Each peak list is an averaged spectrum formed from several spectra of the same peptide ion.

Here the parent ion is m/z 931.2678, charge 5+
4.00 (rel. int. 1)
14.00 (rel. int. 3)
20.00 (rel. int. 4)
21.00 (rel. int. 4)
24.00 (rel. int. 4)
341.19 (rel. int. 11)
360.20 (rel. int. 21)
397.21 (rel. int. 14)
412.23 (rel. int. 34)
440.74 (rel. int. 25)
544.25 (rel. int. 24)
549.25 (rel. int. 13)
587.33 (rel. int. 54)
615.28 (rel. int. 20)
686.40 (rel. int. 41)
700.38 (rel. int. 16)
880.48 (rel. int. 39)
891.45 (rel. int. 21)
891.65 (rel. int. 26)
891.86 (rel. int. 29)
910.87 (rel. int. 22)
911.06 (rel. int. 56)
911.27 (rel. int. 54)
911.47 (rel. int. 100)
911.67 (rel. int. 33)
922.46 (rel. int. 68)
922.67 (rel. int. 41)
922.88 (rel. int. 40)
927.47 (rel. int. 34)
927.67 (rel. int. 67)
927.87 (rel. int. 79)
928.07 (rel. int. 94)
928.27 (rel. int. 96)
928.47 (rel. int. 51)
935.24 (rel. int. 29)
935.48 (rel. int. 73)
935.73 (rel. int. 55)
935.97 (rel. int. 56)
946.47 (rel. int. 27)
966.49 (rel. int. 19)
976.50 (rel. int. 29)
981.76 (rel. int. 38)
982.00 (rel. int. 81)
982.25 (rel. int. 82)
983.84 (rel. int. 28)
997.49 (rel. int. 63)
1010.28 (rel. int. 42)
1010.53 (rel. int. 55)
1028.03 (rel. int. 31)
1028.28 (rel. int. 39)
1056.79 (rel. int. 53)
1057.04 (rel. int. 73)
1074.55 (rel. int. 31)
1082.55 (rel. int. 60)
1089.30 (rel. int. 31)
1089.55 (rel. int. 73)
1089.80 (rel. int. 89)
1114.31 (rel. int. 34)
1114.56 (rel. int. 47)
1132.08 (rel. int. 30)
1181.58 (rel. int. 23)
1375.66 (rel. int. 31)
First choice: TPVMDALWAN[+0.9840]RPHTLIDASGLEVGLPDRQMGNSEVGHVNLGAGR
Estimated confidence: fairly high, 90%
Mods: deamidation on N10; Elemental formula: C199H319N61O64S2; Monoisotopic mass: 4651.3024 Da; Explained intensity: 45%; Source protein: 2,3-bisphosphoglycerate-independent phosphoglycerate mutase (gpmI, P37689); Residues the ladder does not order: V3-D5, L7-G20, L21-E22, G24-L25, P26-D27, R28-V35, N39-L40, G41-R44
Peak identities: y4+ 360.20; y6+ +NL 587.33; y7+ +V 686.40; y8++ +H 412.23; y9+ +G 880.48; y9++ 440.74; y17++ 891.45; y19++ +PD 997.49; y21++ +GL 1082.55; y22++ +V 1132.08; y42^5 891.65; y43^5 +P 911.06; b5+ 544.25; b6+ +A 615.28; b20++ 1074.55; precursor-H2O^5 927.67; precursor-NH3^5 927.87; y42^5 13C 891.86; y43^5 13C 911.27; y43^5 13C2 911.47; y43^5 13C3 911.67; precursor-NH3^5 13C 928.07; precursor-NH3^5 13C2 928.27; precursor-NH3^5 13C3 928.47

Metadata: This one is from Escherichia coli. Peptides were fragmented with HCD.